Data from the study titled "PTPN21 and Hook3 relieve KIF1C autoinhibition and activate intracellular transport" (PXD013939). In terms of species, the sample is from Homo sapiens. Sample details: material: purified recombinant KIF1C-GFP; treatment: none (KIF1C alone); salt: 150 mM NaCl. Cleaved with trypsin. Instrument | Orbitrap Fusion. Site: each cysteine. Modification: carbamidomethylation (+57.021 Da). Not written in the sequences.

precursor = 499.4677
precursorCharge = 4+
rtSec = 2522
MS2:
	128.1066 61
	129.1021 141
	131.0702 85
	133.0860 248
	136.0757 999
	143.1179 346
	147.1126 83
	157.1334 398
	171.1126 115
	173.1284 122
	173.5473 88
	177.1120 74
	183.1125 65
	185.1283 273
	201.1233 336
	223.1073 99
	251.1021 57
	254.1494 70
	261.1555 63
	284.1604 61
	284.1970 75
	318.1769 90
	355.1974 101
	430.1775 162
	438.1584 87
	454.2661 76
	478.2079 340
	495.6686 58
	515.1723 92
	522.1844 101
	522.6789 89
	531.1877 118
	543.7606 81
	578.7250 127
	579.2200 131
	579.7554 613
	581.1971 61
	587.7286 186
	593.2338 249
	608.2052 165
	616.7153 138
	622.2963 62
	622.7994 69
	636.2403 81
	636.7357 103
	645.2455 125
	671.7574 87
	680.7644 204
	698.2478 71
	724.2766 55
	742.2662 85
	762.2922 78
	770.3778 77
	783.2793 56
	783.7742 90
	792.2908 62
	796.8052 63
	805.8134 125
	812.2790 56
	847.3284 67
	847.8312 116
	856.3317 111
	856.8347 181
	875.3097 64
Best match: not identified
Precursor neutral mass: 1993.842 Da